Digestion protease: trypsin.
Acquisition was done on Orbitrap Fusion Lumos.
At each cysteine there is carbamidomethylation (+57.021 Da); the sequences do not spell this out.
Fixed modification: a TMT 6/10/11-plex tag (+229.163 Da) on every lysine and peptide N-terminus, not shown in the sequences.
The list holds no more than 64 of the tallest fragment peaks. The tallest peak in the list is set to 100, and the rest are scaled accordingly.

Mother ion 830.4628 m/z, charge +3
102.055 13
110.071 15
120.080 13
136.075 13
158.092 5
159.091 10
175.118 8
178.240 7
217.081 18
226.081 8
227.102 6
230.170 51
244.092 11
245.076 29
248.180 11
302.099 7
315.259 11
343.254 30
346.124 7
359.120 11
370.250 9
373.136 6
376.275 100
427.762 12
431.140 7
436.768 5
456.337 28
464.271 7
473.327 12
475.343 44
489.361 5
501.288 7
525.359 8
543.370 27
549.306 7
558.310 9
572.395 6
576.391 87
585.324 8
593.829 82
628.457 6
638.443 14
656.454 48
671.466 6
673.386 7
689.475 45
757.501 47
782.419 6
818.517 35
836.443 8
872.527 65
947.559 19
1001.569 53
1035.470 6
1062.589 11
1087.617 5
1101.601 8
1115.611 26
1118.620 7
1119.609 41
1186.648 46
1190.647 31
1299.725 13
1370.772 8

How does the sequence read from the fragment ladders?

Precursor neutral mass is 2488.367 Da (m/z 830.4628, charge state 3+).

y ladder (C-terminus first), start = water + proton (19.018):
y1 376.275: +357.257 = K(+229.16)
y2 475.343: +99.068 = V
y3 576.391: +101.048 = T
y4 689.475: +113.084 = L/I
y5 818.517: +129.042 = E
y6 947.559: +129.042 = E
y7 1062.589: +115.030 = tentatively D
y8 1119.609: +57.020 = G
y9 1190.647: +71.038 = A
Taking the last y ion from MH+ leaves 1298.73 = a gap (residues unknown)

b series read N-terminus first; origin at a proton (1.007):
b1 343.254: +342.247 = L/I with the terminal +229.16
b2 456.337: +113.083 = L/I
b3 543.370: +87.033 = S
b4 656.454: +113.084 = L/I
b5 757.501: +101.047 = T
b6 872.527: +115.026 = D
b7 1001.569: +129.042 = E
b8 1115.611: +114.042 = N
b9 1186.648: +71.037 = A
b10 1299.725: +113.077 = L/I
b11 1370.772: +71.047 = A

Putting the steps together: LLSLTDENALAG<115.030>EELTVK. This is not a full sequence. Mass does not tell L from I, so L stands for either.

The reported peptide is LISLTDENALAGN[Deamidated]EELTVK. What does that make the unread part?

N[Deamidated] accounts for the 115.030 gap (calc. 115.027).
Peptide mass: 2488.368 Da (calculated).

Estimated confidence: almost certain
Fragment annotation: [(376.275, "y1"), (475.343, "y2"), (576.391, "y3"), (689.475, "y4"), (818.517, "y5"), (947.559, "y6"), (1062.589, "y7"), (1119.609, "y8"), (1190.647, "y9"), (343.254, "b1"), (456.337, "b2"), (543.370, "b3"), (656.454, "b4"), (757.501, "b5"), (872.527, "b6"), (1001.569, "b7"), (1115.611, "b8"), (1186.648, "b9"), (1299.725, "b10"), (1370.772, "b11"), (671.466, "y4-H2O"), (1101.601, "y8-H2O"), (525.359, "b3-H2O"), (638.443, "b4-H2O"), (315.259, "a1"), (628.457, "a4"), (1087.617, "a8"), (217.081, "internal-TD"), (226.081, "internal-EN-H2O"), (244.092, "internal-EN"), (245.076, "internal-DE"), (302.099, "internal-GN[Deamidated]E"), (346.124, "internal-TDE"), (359.120, "internal-DEN"), (373.136, "internal-AGN[Deamidated]E"), (431.140, "internal-GN[Deamidated]EE"), (102.055, "immonium E"), (230.170, "whole tag")]